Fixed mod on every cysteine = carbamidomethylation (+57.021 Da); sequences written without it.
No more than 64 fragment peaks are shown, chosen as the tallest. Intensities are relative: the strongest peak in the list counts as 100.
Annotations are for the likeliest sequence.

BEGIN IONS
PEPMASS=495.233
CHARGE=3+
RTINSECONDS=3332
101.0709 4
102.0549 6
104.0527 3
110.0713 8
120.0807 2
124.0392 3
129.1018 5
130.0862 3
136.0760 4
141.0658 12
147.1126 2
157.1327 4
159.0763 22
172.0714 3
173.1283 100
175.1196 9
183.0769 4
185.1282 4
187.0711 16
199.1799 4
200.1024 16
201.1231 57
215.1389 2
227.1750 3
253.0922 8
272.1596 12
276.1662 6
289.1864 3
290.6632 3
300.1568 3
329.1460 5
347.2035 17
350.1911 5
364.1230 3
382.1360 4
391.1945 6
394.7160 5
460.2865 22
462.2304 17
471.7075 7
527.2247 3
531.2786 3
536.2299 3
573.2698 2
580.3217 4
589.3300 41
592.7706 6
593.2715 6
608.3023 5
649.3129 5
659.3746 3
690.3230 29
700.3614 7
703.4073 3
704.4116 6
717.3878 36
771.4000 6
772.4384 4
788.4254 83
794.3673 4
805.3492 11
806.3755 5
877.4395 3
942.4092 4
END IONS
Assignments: 175.1196 [y1]; 391.1945 [y3]; 462.2304 [y4]; 593.2715 [y5]; 690.3230 [y6]; 805.3492 [y7]; 942.4092 [y8]; 471.7075 [y8++]; 536.2299 [y9++]; 592.7706 [y10++]; 649.3129 [y11++]; 187.0711 [b2]; 300.1568 [b3]; 794.3673 [b7]; 527.2247 [y9-H2O++]; 159.0763 [a2]; 272.1596 [a3]; 364.1230 [internal EHD-H2O]; 382.1360 [internal EHD]; 102.0549 [imm E]; 104.0527 [imm M]; 110.0713 [imm H]
Proposed sequence: GEILEHDPMASER
Estimated probability: 99%
Modified residues: none; Bond coverage: 10 of 12; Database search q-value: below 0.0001; Stretches of unproven order: G1-E2, S11-E12
Looks chimeric with: SLAQEIATR (2+, m/z 494.77): 201.1231 [b2]; 276.1662 [y2]; 347.2035 [y3]; 460.2865 [y4]; 589.3300 [y5]; 717.3878 [y6]; 788.4254 [y7]

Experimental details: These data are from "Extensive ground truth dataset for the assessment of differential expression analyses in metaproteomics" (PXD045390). The digesting enzyme was trypsin. The spectra come from Orbitrap Exploris 480, and fragmentation was by HCD.